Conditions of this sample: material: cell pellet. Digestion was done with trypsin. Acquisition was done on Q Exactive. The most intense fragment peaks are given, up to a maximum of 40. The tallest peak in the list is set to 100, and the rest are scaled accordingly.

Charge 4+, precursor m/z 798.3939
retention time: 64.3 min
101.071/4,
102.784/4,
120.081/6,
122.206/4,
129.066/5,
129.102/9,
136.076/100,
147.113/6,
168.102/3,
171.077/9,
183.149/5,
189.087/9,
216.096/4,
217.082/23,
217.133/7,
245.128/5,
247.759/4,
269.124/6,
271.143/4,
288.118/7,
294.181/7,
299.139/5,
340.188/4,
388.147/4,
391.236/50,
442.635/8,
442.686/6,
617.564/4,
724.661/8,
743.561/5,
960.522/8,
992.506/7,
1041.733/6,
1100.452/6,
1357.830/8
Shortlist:
  TDASASQTNSEKPIEISLYYSDNATLPFK - 60%
  none of these - 40%
Labelled peaks: Q immonium = 101.071; F immonium = 120.081; y1-H2O = 129.102; Y immonium = 136.076; y1 = 147.113; a2 = 189.087; int SQ = 216.096; b2 = 217.082; int PF-CO = 217.133; int PF = 245.128; b3 = 288.118; y2 = 294.181; int PIE = 340.188; int SDNA = 388.147; y3 = 391.236; y9 = 992.506